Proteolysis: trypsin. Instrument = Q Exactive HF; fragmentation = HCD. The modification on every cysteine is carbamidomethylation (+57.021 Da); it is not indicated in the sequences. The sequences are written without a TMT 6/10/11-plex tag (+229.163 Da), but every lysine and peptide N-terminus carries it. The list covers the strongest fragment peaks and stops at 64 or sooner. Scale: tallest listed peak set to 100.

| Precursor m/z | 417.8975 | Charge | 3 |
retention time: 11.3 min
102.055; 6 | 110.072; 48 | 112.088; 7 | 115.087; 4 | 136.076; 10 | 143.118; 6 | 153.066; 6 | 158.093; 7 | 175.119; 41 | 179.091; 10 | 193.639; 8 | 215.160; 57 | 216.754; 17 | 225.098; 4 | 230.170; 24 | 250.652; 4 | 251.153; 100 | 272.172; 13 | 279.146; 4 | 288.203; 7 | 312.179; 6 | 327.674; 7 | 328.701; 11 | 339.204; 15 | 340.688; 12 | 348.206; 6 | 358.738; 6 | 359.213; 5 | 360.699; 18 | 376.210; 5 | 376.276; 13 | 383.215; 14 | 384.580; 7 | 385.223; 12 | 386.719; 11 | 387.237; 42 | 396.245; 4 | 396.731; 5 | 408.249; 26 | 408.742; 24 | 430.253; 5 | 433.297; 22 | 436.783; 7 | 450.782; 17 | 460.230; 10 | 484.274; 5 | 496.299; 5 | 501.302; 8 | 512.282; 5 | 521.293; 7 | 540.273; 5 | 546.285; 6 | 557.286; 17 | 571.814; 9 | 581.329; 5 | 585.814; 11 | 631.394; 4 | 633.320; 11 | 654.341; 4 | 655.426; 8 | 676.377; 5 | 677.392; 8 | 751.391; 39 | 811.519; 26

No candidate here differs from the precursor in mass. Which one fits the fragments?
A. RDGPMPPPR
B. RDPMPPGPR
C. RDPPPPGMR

C, i.e. RDPPPPGMR. How many b and y ions does each candidate match? 6 for A, 8 for B and 12 for C.

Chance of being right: 90%
Ions assigned: 112.088 imm(R-17) | 158.093 y1-17 | 175.119 y1 | 193.639 b1^2+ | 230.170 intact tag | 251.153 b2^2+ | 279.146 y5^2+ | 327.674 y6^2+ | 339.204 b4-18^2+ | 348.206 b4^2+ | 396.731 b5^2+ | 460.230 y4 | 484.274 b2-17 | 501.302 b2 | 557.286 y5 | 581.329 b3-17 | 654.341 y6 | 677.392 b4-18 | 751.391 y7